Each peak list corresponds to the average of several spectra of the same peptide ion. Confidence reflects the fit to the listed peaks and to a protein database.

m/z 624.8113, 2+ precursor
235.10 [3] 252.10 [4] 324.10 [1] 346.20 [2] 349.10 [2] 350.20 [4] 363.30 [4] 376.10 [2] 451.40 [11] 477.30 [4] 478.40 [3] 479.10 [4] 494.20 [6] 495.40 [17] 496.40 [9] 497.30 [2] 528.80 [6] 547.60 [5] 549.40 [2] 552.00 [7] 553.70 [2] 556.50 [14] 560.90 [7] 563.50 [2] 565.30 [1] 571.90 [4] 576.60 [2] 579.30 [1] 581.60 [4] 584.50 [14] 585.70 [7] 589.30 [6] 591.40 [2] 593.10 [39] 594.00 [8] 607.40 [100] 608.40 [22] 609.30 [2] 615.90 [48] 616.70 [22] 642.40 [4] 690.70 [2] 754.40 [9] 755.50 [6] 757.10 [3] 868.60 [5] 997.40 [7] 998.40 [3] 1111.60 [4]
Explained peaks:
m/z 495.40: y4+
m/z 642.40: y5+ +M[+15.9949]
m/z 868.60: y7+ +LL
m/z 1111.60: y9+ +NE
m/z 556.50: y9++
m/z 252.10: b2+ +HN
m/z 494.20: b4+ +EL
m/z 607.40: b5+ +L
m/z 754.40: b6+ +M[+15.9949]
m/z 235.10: b2-NH3+
m/z 363.30: b3-H2O+
m/z 589.30: b5-H2O+
m/z 615.90: p-H2O++
m/z 608.40: b5+ M+1
Peptide matches:
  HNELLM[+15.9949]PNHK (confidence 99%)
Mods: oxidation on M6; Molecular formula: C53H85N17O16S; Cleavages seen: 6 of 9; Protein match: Vitellogenin-1 (VTG1, P87498); Organism: Gallus gallus; Stretches of unproven order: P7-K10

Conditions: Species sampled: Gallus gallus. Fragmentation technique: CID. Fragment tolerance: 0.5 m/z.